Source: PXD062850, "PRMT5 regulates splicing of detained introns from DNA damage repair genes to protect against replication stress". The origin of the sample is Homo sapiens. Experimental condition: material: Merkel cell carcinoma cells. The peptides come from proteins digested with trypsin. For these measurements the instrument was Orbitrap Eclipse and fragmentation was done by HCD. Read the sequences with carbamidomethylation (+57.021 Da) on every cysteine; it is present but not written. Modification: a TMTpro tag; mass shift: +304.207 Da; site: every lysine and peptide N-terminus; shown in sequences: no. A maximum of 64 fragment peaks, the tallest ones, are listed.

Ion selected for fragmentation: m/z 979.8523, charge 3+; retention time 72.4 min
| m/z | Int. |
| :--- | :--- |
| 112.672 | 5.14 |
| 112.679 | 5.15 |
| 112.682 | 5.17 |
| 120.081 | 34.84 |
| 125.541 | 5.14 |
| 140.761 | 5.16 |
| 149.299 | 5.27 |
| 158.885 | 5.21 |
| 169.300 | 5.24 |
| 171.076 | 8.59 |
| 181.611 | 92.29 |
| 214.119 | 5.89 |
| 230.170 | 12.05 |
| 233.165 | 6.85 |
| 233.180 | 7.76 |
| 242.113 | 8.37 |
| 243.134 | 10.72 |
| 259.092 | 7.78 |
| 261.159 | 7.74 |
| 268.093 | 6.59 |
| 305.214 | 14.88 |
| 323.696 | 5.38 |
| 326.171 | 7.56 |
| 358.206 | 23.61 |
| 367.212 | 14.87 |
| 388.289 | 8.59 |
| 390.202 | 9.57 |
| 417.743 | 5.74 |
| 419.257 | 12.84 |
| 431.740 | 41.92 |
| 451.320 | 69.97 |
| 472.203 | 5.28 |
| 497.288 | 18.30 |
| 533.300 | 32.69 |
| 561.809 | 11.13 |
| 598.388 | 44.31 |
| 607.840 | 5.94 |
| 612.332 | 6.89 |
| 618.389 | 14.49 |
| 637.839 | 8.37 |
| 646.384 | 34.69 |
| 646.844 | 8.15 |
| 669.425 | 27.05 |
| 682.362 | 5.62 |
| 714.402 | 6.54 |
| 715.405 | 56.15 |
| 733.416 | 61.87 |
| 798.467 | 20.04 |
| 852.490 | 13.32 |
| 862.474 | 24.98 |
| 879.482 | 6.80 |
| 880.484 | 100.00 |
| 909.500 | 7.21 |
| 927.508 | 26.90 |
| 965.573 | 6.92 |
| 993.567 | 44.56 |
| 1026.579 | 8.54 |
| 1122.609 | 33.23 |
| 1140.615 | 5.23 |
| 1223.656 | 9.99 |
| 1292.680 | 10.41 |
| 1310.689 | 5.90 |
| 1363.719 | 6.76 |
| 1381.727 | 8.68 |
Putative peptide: NNLSFIETSALDSTNVEEAFK, 99%
Intensity explained: 70% | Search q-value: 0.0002 | From protein: Ras-related protein Rab-11B (RAB11B, Q15907) | Protein positions: 146-166 | Protein's organism: Homo sapiens | Order not fixed by the main ion series: L11-T14
Marked peaks: immonium F at 120.08 | int. NV at 214.12 | int. FI-28 at 233.17 | int. IE at 243.13 | int. EE at 259.09 | int. FI at 261.16 | whole tag at 305.21 | int. FIE at 390.20 | b1 at 419.26 | y1 at 451.32 | int. NVEE at 472.20 | b2 at 533.30 | y7-18^2 at 561.81 | y2 at 598.39 | y8-18^2 at 612.33 | a3 at 618.39 | b3 at 646.38 | y3 at 669.43 | b4-18 at 715.41 | b4 at 733.42 | y4 at 798.47 | a5 at 852.49 | b5-18 at 862.47 | b5 at 880.48 | y5-18 at 909.50 | y5 at 927.51 | a6 at 965.57 | b6 at 993.57 | y6 at 1026.58 | b7 at 1122.61 | y7 at 1140.62 | b8 at 1223.66 | b9-18 at 1292.68 | b9 at 1310.69 | b10-18 at 1363.72 | b10 at 1381.73